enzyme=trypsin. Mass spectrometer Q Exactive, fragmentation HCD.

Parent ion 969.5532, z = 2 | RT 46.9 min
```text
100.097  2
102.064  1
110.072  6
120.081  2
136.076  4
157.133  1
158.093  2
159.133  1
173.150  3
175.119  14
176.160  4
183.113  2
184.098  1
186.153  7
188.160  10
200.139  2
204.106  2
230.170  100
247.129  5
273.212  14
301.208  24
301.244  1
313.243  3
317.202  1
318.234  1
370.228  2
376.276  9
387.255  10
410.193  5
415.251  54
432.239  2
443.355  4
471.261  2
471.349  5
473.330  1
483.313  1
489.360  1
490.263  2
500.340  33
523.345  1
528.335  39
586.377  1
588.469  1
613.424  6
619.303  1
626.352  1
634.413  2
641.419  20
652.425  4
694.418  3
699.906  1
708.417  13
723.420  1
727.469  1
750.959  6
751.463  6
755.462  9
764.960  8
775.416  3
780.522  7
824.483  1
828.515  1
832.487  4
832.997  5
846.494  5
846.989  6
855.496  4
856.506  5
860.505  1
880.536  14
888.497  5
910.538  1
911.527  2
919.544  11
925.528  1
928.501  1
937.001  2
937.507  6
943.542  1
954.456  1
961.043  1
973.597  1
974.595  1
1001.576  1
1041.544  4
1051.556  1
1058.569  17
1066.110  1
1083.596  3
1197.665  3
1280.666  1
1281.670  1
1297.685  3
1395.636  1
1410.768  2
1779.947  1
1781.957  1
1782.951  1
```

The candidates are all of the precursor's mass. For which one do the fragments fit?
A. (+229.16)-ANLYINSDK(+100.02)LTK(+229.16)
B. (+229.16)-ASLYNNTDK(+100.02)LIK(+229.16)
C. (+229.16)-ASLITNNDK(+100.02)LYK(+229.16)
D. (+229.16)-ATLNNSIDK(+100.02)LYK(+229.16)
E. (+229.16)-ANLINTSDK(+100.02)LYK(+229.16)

The answer is E. Series b and y, matched ions: 5 for A, 3 for B, 6 for C, 6 for D and 13 for E.

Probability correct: 0.90
Ion assignments: 376.28 y_1 | 652.43 y_3 | 880.54 y_4 | 1297.69 y_8 | 1410.77 y_9 | 301.21 b_1 | 415.25 b_2 | 528.34 b_3 | 641.42 b_4 | 755.46 b_5 | 856.51 b_6 | 943.54 b_7 | 1058.57 b_8 | 634.41 y_3-H2O | 1280.67 y_8-NH3 | 925.53 b_7-H2O | 1041.54 b_8-NH3 | 273.21 a_1 | 387.26 a_2 | 500.34 a_3 | 613.42 a_4 | 727.47 a_5 | 828.52 a_6 | 961.04 precursor-NH3²⁺ | 136.08 immonium Y | 230.17 intact tag | 1281.67 y_8-NH3 13C